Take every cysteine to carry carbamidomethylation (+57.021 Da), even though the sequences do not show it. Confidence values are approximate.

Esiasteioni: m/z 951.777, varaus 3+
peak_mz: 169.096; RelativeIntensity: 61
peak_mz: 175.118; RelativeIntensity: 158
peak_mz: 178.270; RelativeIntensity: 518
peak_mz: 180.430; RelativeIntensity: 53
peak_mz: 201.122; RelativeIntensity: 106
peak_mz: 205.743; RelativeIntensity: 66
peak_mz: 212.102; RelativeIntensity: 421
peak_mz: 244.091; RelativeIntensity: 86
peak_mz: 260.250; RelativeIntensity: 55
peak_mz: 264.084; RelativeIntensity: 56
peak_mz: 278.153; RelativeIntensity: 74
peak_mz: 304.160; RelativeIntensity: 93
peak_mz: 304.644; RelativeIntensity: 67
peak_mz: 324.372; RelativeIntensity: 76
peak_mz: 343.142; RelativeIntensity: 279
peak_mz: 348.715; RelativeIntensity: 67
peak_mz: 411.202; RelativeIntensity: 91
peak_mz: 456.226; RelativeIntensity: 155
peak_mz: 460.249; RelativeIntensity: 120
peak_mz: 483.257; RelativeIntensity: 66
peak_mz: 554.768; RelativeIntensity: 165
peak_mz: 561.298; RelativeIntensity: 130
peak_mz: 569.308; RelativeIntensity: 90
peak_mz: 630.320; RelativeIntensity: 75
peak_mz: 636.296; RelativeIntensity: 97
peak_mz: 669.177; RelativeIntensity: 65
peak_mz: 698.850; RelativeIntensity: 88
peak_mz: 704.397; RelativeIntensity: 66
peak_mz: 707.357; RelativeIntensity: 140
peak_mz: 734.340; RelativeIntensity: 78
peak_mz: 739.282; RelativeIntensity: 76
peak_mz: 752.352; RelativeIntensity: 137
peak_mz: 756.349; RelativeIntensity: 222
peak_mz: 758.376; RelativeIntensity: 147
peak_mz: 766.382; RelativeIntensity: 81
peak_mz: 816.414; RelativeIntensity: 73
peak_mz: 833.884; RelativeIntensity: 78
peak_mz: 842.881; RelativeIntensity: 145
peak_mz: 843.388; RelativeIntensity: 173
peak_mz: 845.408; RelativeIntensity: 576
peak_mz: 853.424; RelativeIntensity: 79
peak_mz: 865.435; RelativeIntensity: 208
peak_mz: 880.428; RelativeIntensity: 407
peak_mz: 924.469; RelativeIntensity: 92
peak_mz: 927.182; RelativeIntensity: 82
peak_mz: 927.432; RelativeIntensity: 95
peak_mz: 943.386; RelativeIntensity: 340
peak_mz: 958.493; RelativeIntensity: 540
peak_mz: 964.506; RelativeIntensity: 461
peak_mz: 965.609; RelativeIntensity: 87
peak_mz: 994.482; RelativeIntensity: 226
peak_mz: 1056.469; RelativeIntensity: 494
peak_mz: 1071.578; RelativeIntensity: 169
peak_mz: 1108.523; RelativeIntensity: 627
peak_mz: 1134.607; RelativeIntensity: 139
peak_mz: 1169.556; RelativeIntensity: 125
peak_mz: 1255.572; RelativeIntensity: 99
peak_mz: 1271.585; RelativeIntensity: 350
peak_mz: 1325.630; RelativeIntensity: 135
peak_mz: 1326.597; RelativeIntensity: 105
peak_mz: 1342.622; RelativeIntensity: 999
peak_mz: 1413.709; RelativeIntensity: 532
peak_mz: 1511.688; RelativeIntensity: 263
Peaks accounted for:
internal AP	169.096
y1	175.118
a2	201.122
internal PN	212.102
internal EN	244.091
y2	304.160
internal PNM	343.142
internal PNMI	456.226
y4	460.249
b10²⁺	554.768
y5	561.298
internal PNMIL	569.308
y6-H3PO4	630.320
b11²⁺	636.296
y13-H3PO4²⁺	707.357
b7-H2O	734.340
b7	752.352
y13²⁺	756.349
y7-H3PO4	758.376
b15-H2O²⁺	833.884
b15²⁺	842.881
b15²⁺+i	843.388
y8-H3PO4	845.408
b8	865.435
y8	943.386
y9-H3PO4	958.493
b9	994.482
y9	1056.469
y10-H3PO4	1071.578
b10	1108.523
y10	1169.556
b11	1271.585
b12	1342.622
y13-H3PO4	1413.709
y13	1511.688
Interpretation: DIEGHSLLENYAPNMILSQS[Phospho]TGVER
Probability correct: 95%
Chemical formula: C118H190N33O45PS
Explained intensity: 72%
Order not fixed by the main ion series: D1-L7, P13-M15, S18-S20, G22-V23

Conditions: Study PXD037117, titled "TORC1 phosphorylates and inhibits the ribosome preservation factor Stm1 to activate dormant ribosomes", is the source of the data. Species in the dataset: Saccharomyces cerevisiae and Homo sapiens. Recorded for this sample: extract: phosphopeptides (Fe(III)-IMAC enrichment). These spectra were measured on Orbitrap Fusion Lumos.